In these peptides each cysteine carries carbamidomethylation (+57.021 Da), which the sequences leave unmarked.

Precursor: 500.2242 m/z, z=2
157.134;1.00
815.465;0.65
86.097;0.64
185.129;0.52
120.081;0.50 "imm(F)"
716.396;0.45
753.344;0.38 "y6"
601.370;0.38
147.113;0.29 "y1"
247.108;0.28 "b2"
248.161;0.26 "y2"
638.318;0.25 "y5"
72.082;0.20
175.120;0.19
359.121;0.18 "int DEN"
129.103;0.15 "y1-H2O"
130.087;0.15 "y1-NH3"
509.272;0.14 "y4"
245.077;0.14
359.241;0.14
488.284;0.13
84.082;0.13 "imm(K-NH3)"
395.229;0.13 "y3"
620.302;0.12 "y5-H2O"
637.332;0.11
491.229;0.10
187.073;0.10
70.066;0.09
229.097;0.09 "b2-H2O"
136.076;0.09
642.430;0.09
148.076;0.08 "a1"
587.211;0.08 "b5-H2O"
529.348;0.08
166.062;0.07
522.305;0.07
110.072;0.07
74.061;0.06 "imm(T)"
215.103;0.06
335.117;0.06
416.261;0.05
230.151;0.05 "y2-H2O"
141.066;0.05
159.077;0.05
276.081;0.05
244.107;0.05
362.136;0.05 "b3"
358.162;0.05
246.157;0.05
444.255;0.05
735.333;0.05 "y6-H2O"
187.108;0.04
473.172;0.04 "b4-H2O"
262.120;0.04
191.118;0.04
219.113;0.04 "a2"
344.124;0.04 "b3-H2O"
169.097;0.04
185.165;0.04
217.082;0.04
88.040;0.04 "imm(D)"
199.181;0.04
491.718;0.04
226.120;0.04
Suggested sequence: [Formyl]-FADENFTK
Assignment confidence: 65%
Precursor neutral mass: 998.434 Da

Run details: Sample from Sordaria macrospora. Experimental condition: material: mycelium; medium: Sordaria Westergaard's medium with 50 nM biotin and 40 mg/L arginine; time: 4 days growth; treatment: biotin boost 10 µM, 30 min; extract: biotin affinity purification (Strep-Tactin). Proteolysis: trypsin. The spectra were recorded on Q Exactive HF. Processing: isotope clusters collapsed and converted to charge 1; other peaks left as measured.